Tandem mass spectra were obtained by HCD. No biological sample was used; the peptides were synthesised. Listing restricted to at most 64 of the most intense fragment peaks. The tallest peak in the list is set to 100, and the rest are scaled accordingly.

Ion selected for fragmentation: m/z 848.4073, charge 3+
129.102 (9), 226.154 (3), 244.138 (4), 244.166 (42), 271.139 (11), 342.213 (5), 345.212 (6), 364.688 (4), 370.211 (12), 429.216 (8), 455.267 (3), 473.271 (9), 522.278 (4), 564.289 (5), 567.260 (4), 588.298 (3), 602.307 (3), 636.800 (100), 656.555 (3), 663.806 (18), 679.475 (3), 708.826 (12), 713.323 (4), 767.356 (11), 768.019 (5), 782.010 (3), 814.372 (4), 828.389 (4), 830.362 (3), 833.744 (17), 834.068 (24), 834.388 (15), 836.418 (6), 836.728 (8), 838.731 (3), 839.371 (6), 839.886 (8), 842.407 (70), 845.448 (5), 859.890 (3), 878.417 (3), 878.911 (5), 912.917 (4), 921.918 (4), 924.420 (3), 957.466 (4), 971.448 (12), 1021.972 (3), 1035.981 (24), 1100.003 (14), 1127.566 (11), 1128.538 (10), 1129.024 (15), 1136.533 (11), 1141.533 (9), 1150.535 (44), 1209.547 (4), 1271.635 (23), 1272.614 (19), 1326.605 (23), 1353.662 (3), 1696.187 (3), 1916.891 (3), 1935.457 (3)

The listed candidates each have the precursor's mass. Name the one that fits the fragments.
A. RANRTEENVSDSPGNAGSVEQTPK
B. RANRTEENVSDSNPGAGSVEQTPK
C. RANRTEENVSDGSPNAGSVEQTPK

Answer: C

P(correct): 99%
Fragment assignments: y(2) (244.166) | y(3) (345.212) | y(4) (473.271) | y(5) (602.307) | y(8) (845.448) | y(11) (1127.566) | y(11)^2+ (564.289) | y(13) (1271.635) | b(6)^2+ (364.688) | b(7)^2+ (429.216) | b(8) (971.448) | b(11) (1272.614) | b(11)^2+ (636.800) | b(13)^2+ (708.826) | b(15)^2+ (814.372) | b(17)^2+ (878.417) | b(18)^2+ (921.918) | b(20)^2+ (1035.981) | b(21)^2+ (1100.003) | b(22)^2+ (1150.535) | y(1)-18 (129.102) | y(2)-18 (226.154) | y(4)-18 (455.267) | b(18)-18^2+ (912.917) | b(22)-18^2+ (1141.533) | p-18^3+ (842.407) | b(17)^2+ isotope (878.911)